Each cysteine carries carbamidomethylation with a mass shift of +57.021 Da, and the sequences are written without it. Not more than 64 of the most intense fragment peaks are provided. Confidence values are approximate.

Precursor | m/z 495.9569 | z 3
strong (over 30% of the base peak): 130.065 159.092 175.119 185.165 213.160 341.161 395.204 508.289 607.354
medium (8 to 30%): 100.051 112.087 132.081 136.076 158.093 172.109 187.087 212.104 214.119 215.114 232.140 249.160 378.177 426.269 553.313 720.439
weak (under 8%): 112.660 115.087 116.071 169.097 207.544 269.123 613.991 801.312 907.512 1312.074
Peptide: VLVNPGWLVIYGR (confidence 0.99)
Elemental formula: C72H112N18O16 | Calculated mass: 1484.8504 Da | Precursor error: -1.0 ppm | Cleavages seen: 8 of 12 | Precursor neutral mass: 1484.849 Da
Annotation:
immonium R-NH3 112.087
immonium Y 136.076
y1-NH3 158.093
immonium W 159.092
y1 175.119
a2 185.165
internal NP 212.104
b2 213.160
internal VN 214.119
y2-NH3 215.114
y2 232.140
internal NPG 269.123
internal PGW 341.161
y3-NH3 378.177
y3 395.204
b4 426.269
y4 508.289
internal PGWLV 553.313
y5 607.354
y6 720.439

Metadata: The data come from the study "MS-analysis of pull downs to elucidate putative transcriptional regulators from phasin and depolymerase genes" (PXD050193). Species sampled: Cupriavidus necator H16. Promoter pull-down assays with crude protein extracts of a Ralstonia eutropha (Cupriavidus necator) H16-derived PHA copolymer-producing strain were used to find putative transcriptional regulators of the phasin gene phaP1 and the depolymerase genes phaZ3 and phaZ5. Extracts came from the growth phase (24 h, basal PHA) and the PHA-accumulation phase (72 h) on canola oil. Recorded for this sample: strain: Re2058/pCB113 (derived from H16); material: promoter pull-down eluate from crude protein extract; medium: mineral salts medium with canola oil and urea; treatment: promoter DNA pull-down. Enzymatic digestion was performed using trypsin. Instrument used: Q Exactive HF. Peaks come from MaxQuant's processed lists, in which most multiply charged fragments are given as 1+.